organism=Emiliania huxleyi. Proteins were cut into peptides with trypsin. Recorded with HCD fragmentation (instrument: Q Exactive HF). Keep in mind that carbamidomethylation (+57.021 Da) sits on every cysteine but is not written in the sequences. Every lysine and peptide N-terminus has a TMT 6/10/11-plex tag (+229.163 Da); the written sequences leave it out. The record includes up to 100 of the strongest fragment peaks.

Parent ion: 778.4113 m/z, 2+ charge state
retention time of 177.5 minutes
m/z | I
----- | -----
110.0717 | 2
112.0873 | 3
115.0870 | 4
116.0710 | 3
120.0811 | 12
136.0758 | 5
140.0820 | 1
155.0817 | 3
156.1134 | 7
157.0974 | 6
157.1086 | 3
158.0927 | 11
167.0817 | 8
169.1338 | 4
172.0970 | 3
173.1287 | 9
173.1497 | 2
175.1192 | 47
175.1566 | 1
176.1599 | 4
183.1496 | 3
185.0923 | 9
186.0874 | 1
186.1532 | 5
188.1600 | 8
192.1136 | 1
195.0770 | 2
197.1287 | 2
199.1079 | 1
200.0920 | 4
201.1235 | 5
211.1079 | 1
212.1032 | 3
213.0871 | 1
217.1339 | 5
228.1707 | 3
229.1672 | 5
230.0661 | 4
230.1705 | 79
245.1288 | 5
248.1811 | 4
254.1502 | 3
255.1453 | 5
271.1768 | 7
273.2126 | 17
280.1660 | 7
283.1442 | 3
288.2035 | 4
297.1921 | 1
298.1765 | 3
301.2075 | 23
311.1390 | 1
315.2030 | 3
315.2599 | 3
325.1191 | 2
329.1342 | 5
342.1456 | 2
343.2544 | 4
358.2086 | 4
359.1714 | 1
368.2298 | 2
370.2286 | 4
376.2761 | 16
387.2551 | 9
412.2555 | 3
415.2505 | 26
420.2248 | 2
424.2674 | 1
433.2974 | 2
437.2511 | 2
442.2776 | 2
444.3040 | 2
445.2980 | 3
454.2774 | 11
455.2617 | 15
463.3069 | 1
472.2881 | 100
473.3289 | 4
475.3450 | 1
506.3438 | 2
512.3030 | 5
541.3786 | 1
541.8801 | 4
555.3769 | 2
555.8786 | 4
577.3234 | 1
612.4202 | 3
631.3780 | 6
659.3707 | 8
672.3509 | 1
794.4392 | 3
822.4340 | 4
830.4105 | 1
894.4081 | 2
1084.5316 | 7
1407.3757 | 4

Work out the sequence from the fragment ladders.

For precursor m/z 778.4113 and charge 2+: neutral mass 1554.808 Da.

y ions read from the C-terminal end; the starting point is water plus a proton (19.018):
y1 175.1192: +156.1014 = R
y2 288.2035: +113.0843 = L/I
y4 472.2881: +184.0846 = possibly P + S (order not shown)
Last y ion to MH+: 1083.53 = unidentified residues

b series | from N-terminus | start H+ (1.007):
b1 301.2075: +300.2002 = A with the terminal +229.16
b2 415.2505: +114.0430 = N
b3 512.3030: +97.0525 = P
b4 659.3707: +147.0677 = F
b5 822.4340: +163.0633 = Y
b7 1084.5316: +262.0976 = possibly D + F, or M + M (order not shown)

Combined: ANPFY[gap 262.0976][gap 184.0846]LR. These steps give only the mass of each gap. L stands for leucine or isoleucine, which have the same mass.

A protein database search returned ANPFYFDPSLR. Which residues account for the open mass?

262.0976 Da is FD, whose residues add up to 262.095.
184.0846 Da is PS, whose residues add up to 184.085.
The whole peptide comes to 1554.803 Da, against 1554.808 measured.

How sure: 0.99
Interpreted peaks: 175.12 [y1]; 288.20 [y2]; 472.29 [y4]; 301.21 [b1]; 415.25 [b2]; 512.30 [b3]; 659.37 [b4]; 822.43 [b5]; 1084.53 [b7]; 157.11 [y1-H2O]; 158.09 [y1-NH3]; 271.18 [y2-NH3]; 358.21 [y3-NH3]; 454.28 [y4-H2O]; 455.26 [y4-NH3]; 273.21 [a1]; 387.26 [a2]; 631.38 [a4]; 794.44 [a5]; 157.10 [int(PS-CO)]; 167.08 [int(PS-H2O)]; 173.13 [int(SL-CO)]; 185.09 [int(PS)]; 201.12 [int(SL)]; 212.10 [int(NP)]; 213.09 [int(DP)]; 217.13 [int(PF-CO)]; 245.13 [int(PF)]; 280.17 [int(PSL-H2O)]; 283.14 [int(FY-CO)]; 298.18 [int(PSL)]; 311.14 [int(FY)]; 359.17 [int(NPF)]; 112.09 [R-NH3 immonium]; 120.08 [F immonium]; 136.08 [Y immonium]; 230.17 [tag ion]